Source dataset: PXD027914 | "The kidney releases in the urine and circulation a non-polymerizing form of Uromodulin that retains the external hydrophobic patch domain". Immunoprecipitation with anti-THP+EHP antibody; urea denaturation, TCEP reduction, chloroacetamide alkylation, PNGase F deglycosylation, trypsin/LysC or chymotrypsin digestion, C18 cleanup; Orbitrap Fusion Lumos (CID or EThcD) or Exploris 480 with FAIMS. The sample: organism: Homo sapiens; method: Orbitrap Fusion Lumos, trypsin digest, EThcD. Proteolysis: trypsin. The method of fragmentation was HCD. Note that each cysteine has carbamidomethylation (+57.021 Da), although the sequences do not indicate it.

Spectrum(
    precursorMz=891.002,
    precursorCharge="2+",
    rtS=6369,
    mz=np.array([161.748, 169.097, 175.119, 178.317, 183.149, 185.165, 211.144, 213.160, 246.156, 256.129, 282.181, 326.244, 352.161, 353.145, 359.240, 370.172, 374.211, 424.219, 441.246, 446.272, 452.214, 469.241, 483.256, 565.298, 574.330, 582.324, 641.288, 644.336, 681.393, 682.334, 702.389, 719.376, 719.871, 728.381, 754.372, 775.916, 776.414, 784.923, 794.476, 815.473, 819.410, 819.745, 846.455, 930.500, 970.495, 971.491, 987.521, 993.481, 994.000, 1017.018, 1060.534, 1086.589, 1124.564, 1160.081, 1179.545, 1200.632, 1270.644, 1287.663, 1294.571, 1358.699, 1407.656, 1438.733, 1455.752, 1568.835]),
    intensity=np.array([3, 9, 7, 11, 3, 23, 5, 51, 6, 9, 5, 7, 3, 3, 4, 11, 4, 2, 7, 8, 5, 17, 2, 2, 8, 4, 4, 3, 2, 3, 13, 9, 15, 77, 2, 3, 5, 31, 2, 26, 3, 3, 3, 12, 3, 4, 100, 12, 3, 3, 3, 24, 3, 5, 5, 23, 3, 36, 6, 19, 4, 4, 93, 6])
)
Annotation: 175.12 y_1 | 246.16 y_2 | 359.24 y_3 | 446.27 y_4 | 574.33 y_5 | 702.39 y_6 | 815.47 y_7 | 930.50 y_8 | 987.52 y_9 | 1086.59 y_10 | 1200.63 y_11 | 1287.66 y_12 | 644.34 y_12++ | 1358.70 y_13 | 1455.75 y_14 | 728.38 y_14++ | 1568.84 y_15 | 784.92 y_15++ | 213.16 b_2 | 326.24 b_3 | 794.48 b_8 | 970.50 y_9-NH3 | 1270.64 y_12-NH3 | 1438.73 y_14-NH3 | 719.38 y_14-H2O++ | 719.87 y_14-NH3++ | 775.92 y_15-H2O++ | 776.41 y_15-NH3++ | 185.17 a_2 | 169.10 internal PA | 183.15 internal LP-CO | 211.14 internal LP | 256.13 internal PAS | 282.18 internal LPA | 370.17 internal PASN | 469.24 internal PASNV | 971.49 y_9-NH3 isotope
Top hit: LVLPASNVGDLQQSLAR (secure)
Formula: C77H133N23O25
Monoisotopic mass: 1779.9843 Da
Matched intensity: 86%
Backbone bonds with an ion: 15 of 16
Order taken from the database: L1-V2
Likely co-fragmented peptide: ILM[Oxidation]IDGEPVDYCLAR, 2+, precursor 890.94. Ions: 374.21 b_3 | 682.33 y_5 | 993.48 y_8 | 1179.55 y_10 | 1294.57 y_11 | 1407.66 y_12